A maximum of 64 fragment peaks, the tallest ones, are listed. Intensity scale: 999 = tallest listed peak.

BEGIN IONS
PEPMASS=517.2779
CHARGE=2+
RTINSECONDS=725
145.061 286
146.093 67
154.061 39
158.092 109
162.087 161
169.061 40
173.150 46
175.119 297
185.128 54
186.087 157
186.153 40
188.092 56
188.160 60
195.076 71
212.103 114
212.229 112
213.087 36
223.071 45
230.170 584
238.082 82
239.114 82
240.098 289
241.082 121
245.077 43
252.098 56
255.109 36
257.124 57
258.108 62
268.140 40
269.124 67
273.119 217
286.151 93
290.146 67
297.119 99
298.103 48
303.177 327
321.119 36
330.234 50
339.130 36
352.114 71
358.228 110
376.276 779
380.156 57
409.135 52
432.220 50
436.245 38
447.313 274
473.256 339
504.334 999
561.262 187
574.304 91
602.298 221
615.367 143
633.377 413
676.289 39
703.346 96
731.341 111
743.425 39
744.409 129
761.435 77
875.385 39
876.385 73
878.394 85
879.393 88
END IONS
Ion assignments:
| m/z | ion |
|---|---|
| 504.334 | y(3) |
| 376.276 | y(1) |
| 230.170 | intact tag |
| 633.377 | y(4) |
| 240.098 | EGA-H2O internal |
| 145.061 | b(2) |
| 447.313 | y(2) |
| 273.119 | b(3) |
| 615.367 | y(4)-H2O |
| 744.409 | y(5)-NH3 |
| 761.435 | y(5) |
| 258.108 | EGA internal |
| 743.425 | y(5)-H2O |
| 436.245 | y(6)-H2O 2+ |
| 255.109 | b(3)-H2O |
Peptide matches:
- SGQQEGAK[+229.1629] - 0.99
Monoisotopic mass: 1032.5403 Da
Explained intensity: 49%
Bonds covered: 6 of 7
Protein's organism: Mus musculus
Measured neutral mass: 1032.541 Da

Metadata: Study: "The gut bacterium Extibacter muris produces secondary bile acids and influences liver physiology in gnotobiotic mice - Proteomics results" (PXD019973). Biological source: Mus musculus. The sample: material: liver. For digestion, trypsin was used. Analysis was carried out on Q Exactive HF.